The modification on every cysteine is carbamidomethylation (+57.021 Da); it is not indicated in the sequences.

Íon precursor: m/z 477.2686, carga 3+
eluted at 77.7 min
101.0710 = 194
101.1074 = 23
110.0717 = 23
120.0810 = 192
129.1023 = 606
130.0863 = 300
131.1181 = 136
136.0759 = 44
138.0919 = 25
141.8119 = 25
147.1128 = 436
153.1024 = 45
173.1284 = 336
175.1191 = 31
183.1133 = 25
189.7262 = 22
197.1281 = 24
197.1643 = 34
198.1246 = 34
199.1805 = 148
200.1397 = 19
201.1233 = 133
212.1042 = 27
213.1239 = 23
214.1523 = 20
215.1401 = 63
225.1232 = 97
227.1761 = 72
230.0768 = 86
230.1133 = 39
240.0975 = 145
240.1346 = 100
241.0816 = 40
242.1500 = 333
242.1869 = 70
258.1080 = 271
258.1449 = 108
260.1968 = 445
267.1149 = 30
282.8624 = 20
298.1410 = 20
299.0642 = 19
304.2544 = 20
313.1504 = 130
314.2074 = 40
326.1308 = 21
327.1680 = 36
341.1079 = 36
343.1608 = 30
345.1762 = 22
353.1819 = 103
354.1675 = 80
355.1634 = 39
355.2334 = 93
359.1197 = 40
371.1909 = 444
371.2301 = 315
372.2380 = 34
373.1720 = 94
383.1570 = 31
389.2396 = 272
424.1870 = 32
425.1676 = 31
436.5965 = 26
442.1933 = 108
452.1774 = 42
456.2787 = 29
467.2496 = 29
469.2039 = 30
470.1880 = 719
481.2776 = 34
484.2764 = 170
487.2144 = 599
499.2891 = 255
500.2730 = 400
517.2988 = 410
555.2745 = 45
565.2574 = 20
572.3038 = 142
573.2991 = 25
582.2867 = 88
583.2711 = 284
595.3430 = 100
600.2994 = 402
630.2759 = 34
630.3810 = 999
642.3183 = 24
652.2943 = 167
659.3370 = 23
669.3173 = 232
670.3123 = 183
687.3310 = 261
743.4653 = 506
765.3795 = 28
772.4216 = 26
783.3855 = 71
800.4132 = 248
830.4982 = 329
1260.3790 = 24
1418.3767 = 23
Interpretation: KEDNLSLLQELK - almost certain, 99%
Precursor error: +1.1 ppm; Share of listed intensity explained: 83%; Protein match: Orotidine 5'-phosphate decarboxylase (pyrF, P56155); Protein's organism: Helicobacter pylori; Precursor neutral mass: 1428.784 Da; Order not fixed by the main ion series: K1-E2
Fragment assignments: 147.1128 y1; 260.1968 y2; 389.2396 y3; 517.2988 y4; 630.3810 y5; 743.4653 y6; 372.2380 y6 2+; 830.4982 y7; 258.1449 b2; 373.1720 b3; 487.2144 b4; 600.2994 b5; 687.3310 b6; 800.4132 b7; 129.1023 y1-H2O; 130.0863 y1-NH3; 242.1869 y2-H2O; 371.2301 y3-H2O; 499.2891 y4-H2O; 500.2730 y4-NH3; 240.1346 b2-H2O; 355.1634 b3-H2O; 469.2039 b4-H2O; 470.1880 b4-NH3; 582.2867 b5-H2O; 583.2711 b5-NH3; 669.3173 b6-H2O; 783.3855 b7-NH3; 101.1074 a1; 345.1762 a3; 572.3038 a5; 659.3370 a6; 772.4216 a7; 173.1284 int. LS-CO; 183.1133 int. LS-H2O; 199.1805 int. LL-CO; 201.1233 int. LS; 227.1761 int. LL; 230.0768 int. DN; 230.1133 int. QE-CO; 240.0975 int. QE-H2O; 242.1500 int. LQ; 258.1080 int. QE; 314.2074 int. LSL; 341.1079 int. EDN-H2O; 343.1608 int. DNL; 353.1819 int. LQE-H2O; 355.2334 int. LLQ; 359.1197 int. EDN; 371.1909 int. LQE; 484.2764 int. LLQE; 101.0710 Q immonium

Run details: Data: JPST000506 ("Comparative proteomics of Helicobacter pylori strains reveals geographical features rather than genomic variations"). Recorded for this sample: organism: Helicobacter pylori. The proteins underwent trypsin digestion.